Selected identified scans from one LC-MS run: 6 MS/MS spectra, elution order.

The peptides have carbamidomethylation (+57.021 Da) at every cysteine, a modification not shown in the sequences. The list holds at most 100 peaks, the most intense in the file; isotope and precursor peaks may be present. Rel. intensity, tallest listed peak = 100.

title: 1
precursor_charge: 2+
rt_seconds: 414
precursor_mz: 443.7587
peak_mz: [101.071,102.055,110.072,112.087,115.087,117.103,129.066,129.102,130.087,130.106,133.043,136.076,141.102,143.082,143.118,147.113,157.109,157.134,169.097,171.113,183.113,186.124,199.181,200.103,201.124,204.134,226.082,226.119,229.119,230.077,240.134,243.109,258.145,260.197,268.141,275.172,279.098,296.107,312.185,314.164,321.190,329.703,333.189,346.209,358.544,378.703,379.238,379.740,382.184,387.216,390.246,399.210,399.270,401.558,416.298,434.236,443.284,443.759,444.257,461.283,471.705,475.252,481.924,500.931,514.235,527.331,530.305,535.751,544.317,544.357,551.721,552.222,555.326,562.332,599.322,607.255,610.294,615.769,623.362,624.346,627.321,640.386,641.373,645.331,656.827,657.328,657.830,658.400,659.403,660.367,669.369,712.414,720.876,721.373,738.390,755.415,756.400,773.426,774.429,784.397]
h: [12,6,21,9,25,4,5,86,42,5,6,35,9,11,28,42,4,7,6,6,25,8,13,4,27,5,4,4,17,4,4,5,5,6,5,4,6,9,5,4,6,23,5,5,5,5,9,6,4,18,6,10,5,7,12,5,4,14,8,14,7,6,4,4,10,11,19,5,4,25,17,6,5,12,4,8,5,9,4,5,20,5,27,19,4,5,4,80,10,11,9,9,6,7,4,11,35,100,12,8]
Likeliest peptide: LDNQRLK
Reliability: near certain, 99%
Runners-up: none
Formula: C37H67N13O12
Theoretical neutral mass: 885.5032 Da
Precursor mass error: -0.4 ppm
Source protein: Importin subunit alpha-3 (Kpna4, O35343)
Assigned peaks: imm. Q 101.071, imm. R-NH3 112.087, y1-H2O+ 129.102, y1-NH3+ 130.087, y1-H2O+ iso1 130.106, y1+ 147.113, a2+ 201.124, b2+ 229.119, internal DN 230.077, internal NQ 243.109, y2+ 260.197, b5++ 314.164, y5-NH3++ 321.190, y5++ 329.703, y6-NH3++ 378.703, y6++ 387.216, internal NQR 399.210, y3-NH3+ 399.270, y3+ 416.298, precursor++ 443.759, precursor++ iso1 444.257, internal DNQR 514.235, y4-NH3+ 527.331, y4+ 544.357, a5+ 599.322, b5-NH3+ 610.294, b5+ 627.321, y5-NH3+ 641.373, y5+ 658.400, y5+ iso1 659.403, y6-H2O+ 755.415, y6-NH3+ 756.400, y6+ 773.426, y6+ iso1 774.429

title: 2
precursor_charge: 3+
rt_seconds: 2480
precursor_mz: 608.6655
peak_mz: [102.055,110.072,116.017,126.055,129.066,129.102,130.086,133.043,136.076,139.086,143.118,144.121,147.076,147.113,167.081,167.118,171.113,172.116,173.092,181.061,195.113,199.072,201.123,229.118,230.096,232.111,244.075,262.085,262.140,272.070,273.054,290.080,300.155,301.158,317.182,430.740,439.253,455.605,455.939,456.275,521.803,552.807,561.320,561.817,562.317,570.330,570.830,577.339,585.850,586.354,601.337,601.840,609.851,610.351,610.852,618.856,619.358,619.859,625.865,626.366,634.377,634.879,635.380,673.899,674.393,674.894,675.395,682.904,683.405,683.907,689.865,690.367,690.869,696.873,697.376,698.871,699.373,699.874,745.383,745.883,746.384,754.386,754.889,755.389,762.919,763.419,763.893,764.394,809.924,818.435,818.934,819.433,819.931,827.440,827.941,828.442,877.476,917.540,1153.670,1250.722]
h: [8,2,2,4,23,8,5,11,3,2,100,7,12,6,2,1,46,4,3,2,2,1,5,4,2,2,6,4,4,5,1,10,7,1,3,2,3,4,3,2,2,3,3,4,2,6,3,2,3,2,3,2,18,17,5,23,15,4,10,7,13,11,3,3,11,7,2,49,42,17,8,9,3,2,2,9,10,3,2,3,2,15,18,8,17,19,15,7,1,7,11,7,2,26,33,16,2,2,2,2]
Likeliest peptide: AVECPPPRTTARLLDK
Reliability: near certain, 99%
Runners-up: none
Formula: C78H134N24O24S
Theoretical neutral mass: 1822.9724 Da
Precursor mass error: +1.3 ppm
Source protein: Lysine--tRNA ligase (Kars1, Q99MN1)
Assigned peaks: imm. E 102.055, y1-H2O+ 129.102, y1-NH3+ 130.086, imm. C(cam) 133.043, a2+ 143.118, a2+ iso1 144.121, y1+ 147.113, internal PP-CO 167.118, b2+ 171.113, b2+ iso1 172.116, internal TA 173.092, internal PP 195.113, internal VE-CO 201.123, internal VE 229.118, internal EC-CO 262.085, y2+ 262.140, internal EC-H2O 272.070, internal EC 290.080, b3+ 300.155, b3+ iso1 301.158, y10-NH3++ 577.339, y10++ 585.850, y10++ iso1 586.354, y11-NH3++ 625.865, y11-NH3++ iso1 626.366, y11++ 634.377, y11++ iso1 634.879, y11++ iso2 635.380, y12-H2O++ 673.899, y12-NH3++ 674.393, y12-NH3++ iso1 674.894, y12-NH3++ iso2 675.395, y12++ 682.904, y12++ iso1 683.405, y12++ iso2 683.907, y13++ 762.919, y13++ iso1 763.419, y14-H2O++ 818.435, y14-NH3++ 818.934, y14-NH3++ iso1 819.433, y14-NH3++ iso2 819.931, y14++ 827.440, y14++ iso1 827.941, y14++ iso2 828.442, y8+ 917.540, y10-NH3+ 1153.670, y11-NH3+ 1250.722

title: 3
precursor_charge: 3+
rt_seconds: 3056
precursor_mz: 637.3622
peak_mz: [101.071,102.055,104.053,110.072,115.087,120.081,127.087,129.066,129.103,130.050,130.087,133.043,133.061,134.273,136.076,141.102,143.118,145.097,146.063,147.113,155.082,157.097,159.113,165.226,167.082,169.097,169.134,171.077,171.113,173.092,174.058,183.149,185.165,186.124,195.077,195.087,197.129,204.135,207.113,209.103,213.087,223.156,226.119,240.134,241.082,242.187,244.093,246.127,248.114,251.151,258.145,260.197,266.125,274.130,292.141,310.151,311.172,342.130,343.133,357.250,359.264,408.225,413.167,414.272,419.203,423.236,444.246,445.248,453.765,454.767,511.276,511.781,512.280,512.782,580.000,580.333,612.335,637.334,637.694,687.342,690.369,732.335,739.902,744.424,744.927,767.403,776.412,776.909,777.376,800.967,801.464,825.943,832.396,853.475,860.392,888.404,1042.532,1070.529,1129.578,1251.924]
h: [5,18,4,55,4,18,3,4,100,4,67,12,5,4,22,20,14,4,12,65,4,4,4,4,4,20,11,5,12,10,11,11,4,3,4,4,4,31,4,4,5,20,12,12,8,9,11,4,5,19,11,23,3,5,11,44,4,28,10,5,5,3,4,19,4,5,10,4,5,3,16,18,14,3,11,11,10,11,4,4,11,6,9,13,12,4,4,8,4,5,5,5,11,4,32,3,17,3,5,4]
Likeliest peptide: ATHIKLPRTSTESEVLK
Reliability: very likely, 90%
Runners-up: none
Formula: C83H144N24O27
Theoretical neutral mass: 1909.0633 Da
Precursor mass error: +0.8 ppm
Source protein: C-1-tetrahydrofolate synthase, cytoplasmic (Mthfd1, Q922D8)
Assigned peaks: imm. E 102.055, imm. H 110.072, y1-H2O+ 129.103, y1-NH3+ 130.087, a2+ 145.097, y1+ 147.113, b2-H2O+ 155.082, b2+ 173.092, y2-H2O+ 242.187, y2+ 260.197, b3-H2O+ 292.141, b3+ 310.151, y3+ 359.264, b4+ 423.236, y15+++ 580.000, y15+++ iso1 580.333, y13++ 744.424, y13++ iso1 744.927, b14-H2O++ 767.403, b14++ 776.412, y14++ 800.967, y14++ iso1 801.464, b15++ 825.943

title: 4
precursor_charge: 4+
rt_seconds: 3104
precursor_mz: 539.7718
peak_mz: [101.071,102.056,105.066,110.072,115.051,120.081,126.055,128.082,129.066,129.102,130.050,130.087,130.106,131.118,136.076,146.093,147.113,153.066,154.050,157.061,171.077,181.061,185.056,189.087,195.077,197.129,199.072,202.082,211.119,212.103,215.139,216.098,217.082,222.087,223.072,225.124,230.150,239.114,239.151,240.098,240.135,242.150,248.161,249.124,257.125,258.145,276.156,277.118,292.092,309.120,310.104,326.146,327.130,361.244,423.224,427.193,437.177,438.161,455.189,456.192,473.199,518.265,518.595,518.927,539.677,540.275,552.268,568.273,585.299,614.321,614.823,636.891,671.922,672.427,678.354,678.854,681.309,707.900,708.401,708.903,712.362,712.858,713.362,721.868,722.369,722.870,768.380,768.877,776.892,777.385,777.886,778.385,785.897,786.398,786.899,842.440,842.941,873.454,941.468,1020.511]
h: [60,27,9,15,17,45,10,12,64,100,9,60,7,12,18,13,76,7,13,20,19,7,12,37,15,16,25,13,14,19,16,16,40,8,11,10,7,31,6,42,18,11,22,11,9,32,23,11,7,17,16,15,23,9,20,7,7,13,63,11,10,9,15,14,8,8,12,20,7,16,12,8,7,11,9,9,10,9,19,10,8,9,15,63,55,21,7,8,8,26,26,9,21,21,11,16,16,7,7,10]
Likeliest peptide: QQSELQSQVRYKEEFEK
Reliability: near certain, 99%
Runners-up: none
Formula: C93H146N26O33
Theoretical neutral mass: 2155.0546 Da
Precursor mass error: +1.6 ppm
Source protein: LIM and SH3 domain protein 1 (Lasp1, Q61792)
Assigned peaks: a1+ 101.071, imm. E 102.056, imm. F 120.081, y1-H2O+ 129.102, y1-NH3+ 130.087, y1-H2O+ iso1 130.106, imm. Y 136.076, y1+ 147.113, internal SE-CO 189.087, internal SE-H2O 199.072, internal QS 216.098, internal SE 217.082, b2-H2O+ 239.114, b2-NH3+ 240.098, internal LQ 242.150, internal EF-CO 249.124, b2+ 257.125, y2-H2O+ 258.145, y2+ 276.156, internal EF 277.118, b3-H2O+ 326.146, b3-NH3+ 327.130, y3+ 423.224, b4-H2O+ 455.189, b4-H2O+ iso1 456.192, b4+ 473.199, y4+ 552.268, b5-H2O+ 568.273, y9++ 614.321, y9++ iso1 614.823, y10++ 678.354, y10++ iso1 678.854, y5+ 681.309, y11-H2O++ 712.858, y11-H2O++ iso1 713.362, y11++ 721.868, y11++ iso1 722.369, y11++ iso2 722.870, y12-H2O++ 776.892, y12-NH3++ 777.385, y12-NH3++ iso1 777.886, y12-NH3++ iso2 778.385, y12++ 785.897, y12++ iso1 786.398, y12++ iso2 786.899, y13++ 842.440, y13++ iso1 842.941, y15-H2O++ 941.468

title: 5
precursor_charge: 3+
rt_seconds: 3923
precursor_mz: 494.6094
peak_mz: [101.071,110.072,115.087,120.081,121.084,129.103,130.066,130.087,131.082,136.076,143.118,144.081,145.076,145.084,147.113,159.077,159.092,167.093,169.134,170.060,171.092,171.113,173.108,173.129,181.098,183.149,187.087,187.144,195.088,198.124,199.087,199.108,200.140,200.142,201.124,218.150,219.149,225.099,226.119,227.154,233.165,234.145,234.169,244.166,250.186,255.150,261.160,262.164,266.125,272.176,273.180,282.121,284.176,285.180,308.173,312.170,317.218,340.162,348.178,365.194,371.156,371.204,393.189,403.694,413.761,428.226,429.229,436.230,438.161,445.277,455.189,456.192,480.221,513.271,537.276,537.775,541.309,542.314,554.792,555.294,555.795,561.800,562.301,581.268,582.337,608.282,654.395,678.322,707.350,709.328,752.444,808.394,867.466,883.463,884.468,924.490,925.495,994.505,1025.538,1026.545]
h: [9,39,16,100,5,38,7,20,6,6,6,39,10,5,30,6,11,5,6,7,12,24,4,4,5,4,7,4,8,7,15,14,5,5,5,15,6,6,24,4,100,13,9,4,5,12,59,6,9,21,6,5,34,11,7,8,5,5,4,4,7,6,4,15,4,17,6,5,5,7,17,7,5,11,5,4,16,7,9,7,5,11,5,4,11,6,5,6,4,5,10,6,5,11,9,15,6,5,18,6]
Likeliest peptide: LFVPTGDGIHQVAK
Reliability: near certain, 99%
Runners-up: none
Formula: C68H108N18O19
Theoretical neutral mass: 1480.8038 Da
Precursor mass error: +1.7 ppm
Assigned peaks: imm. Q 101.071, imm. H 110.072, imm. F 120.081, imm. F iso1 121.084, y1-H2O+ 129.103, y1-NH3+ 130.087, internal TG-CO 131.082, internal GI-CO 143.118, y1+ 147.113, internal TG 159.077, internal GI 171.113, internal PT-H2O 181.098, internal PT 199.108, y2-H2O+ 200.140, y2-NH3+ 201.124, y2+ 218.150, a2+ 233.165, a2+ iso1 234.169, b2+ 261.160, b2+ iso1 262.164, internal HQ 266.125, internal GIH 308.173, y3+ 317.218, internal HQV 365.194, internal PTGD 371.156, internal GIHQ 436.230, y4+ 445.277, y10++ 513.271, y11++ 561.800, y11++ iso1 562.301, y5+ 582.337, y7+ 752.444, y8+ 867.466, y9+ 924.490, y9+ iso1 925.495, y10+ 1025.538, y10+ iso1 1026.545

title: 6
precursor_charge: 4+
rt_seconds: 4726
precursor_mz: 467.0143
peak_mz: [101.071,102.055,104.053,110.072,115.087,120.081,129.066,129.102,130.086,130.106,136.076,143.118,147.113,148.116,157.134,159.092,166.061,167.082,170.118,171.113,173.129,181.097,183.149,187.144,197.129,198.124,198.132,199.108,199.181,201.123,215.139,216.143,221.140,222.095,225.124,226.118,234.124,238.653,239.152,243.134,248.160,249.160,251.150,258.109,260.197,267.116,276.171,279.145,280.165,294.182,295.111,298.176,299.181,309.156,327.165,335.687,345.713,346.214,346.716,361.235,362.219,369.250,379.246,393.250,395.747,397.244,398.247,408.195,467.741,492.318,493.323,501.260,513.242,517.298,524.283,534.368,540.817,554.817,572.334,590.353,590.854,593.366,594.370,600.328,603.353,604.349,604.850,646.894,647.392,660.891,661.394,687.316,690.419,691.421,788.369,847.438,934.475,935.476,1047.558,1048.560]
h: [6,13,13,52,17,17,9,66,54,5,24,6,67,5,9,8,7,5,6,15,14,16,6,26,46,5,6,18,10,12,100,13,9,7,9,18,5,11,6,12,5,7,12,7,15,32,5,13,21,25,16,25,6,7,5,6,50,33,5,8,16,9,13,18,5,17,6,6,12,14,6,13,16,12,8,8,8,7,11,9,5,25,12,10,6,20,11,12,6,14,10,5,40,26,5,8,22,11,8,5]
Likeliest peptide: KIHPQTIISGWREATK
Reliability: near certain, 99%
Runners-up: none
Formula: C84H137N25O23
Theoretical neutral mass: 1864.0319 Da
Precursor mass error: -2.0 ppm
Source protein: T-complex protein 1 subunit beta (Cct2, P80314)
Assigned peaks: imm. Q 101.071, imm. E 102.055, imm. H 110.072, y1-H2O+ 129.102, y1-NH3+ 130.086, y1-H2O+ iso1 130.106, y1+ 147.113, y1+ iso1 148.116, imm. W 159.092, b4++ 238.653, b4++ iso1 239.152, y2+ 248.160, internal PQT-H2O 309.156, internal PQT 327.165, b3-H2O+ 361.235, b3-NH3+ 362.219, b3+ 379.246, y9++ 524.283, y7+ 847.438, y8+ 934.475, y8+ iso1 935.476, y9+ 1047.558, y9+ iso1 1048.560

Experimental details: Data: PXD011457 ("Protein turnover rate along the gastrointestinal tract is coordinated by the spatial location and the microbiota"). This one is from Mus musculus. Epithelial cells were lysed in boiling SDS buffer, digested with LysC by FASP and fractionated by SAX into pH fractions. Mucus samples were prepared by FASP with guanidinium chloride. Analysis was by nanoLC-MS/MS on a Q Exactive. Sample conditions: fraction: SAX fraction pH 11. The spectra were recorded with HCD fragmentation.